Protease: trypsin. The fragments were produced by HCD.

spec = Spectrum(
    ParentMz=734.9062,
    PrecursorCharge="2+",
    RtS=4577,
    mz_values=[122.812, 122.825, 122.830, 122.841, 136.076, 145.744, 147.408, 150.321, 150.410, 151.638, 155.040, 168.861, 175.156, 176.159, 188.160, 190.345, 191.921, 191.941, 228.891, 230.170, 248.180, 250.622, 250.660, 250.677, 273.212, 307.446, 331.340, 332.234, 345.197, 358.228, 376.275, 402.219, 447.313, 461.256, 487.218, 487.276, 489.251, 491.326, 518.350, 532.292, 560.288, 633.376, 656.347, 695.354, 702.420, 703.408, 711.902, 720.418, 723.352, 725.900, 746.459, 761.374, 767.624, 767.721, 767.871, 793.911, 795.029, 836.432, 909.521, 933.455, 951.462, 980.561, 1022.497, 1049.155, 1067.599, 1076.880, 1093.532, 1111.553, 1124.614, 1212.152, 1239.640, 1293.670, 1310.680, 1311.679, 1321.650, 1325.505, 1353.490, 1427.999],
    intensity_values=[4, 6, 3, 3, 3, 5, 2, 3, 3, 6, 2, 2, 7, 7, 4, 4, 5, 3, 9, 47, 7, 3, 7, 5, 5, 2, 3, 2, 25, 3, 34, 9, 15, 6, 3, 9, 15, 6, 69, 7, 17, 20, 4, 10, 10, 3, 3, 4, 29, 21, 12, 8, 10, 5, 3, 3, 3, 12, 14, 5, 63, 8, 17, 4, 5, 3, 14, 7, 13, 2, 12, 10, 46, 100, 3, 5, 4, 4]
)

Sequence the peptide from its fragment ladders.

The precursor, m/z 734.9062 with charge state 2+, has neutral mass 1467.798 Da.

From a start of water plus a proton (19.018), the y ions read from the C-terminal end:
y1 376.275: +357.257 = K(+229.16)
y2 447.313: +71.038 = A
y3 518.350: +71.037 = A
y4 633.376: +115.026 = D
y5 746.459: +113.083 = L/I
y6 909.521: +163.062 = Y
y7 980.561: +71.040 = A
y8 1067.599: +87.038 = S
y9 1124.614: +57.015 = G
Gap from the last y ion to MH+: 344.19 = D with the terminal +229.16

Start at 1.007 (a proton) and follow the b series from the N-terminus:
b1 345.197: +344.190 = D with the terminal +229.16
b2 402.219: +57.022 = G
b3 489.251: +87.032 = S
b4 560.288: +71.037 = A
b5 723.352: +163.064 = Y
b6 836.432: +113.080 = L/I
b7 951.462: +115.030 = D
b8 1022.497: +71.035 = A
b9 1093.532: +71.035 = A
Step from the final b ion to the whole peptide (MH+ - H2O): 357.26 = K(+229.16)

So the match is [TMT6plex]-DGSAYLDAAK[TMT6plex], and its mass works out to 1467.798 Da. Telling L from I takes more than these masses.

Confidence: 99%
Annotation:
* 136.08 = Y immonium
* 230.17 = cleaved tag
* 345.20 = b1
* 376.28 = y1
* 402.22 = b2
* 447.31 = y2
* 461.26 = a3
* 489.25 = b3
* 518.35 = y3
* 532.29 = a4
* 560.29 = b4
* 633.38 = y4
* 695.35 = a5
* 723.35 = b5
* 725.90 = parent-H2O++
* 746.46 = y5
* 836.43 = b6
* 909.52 = y6
* 933.46 = b7-H2O
* 951.46 = b7
* 980.56 = y7
* 1022.50 = b8
* 1067.60 = y8
* 1093.53 = b9
* 1124.61 = y9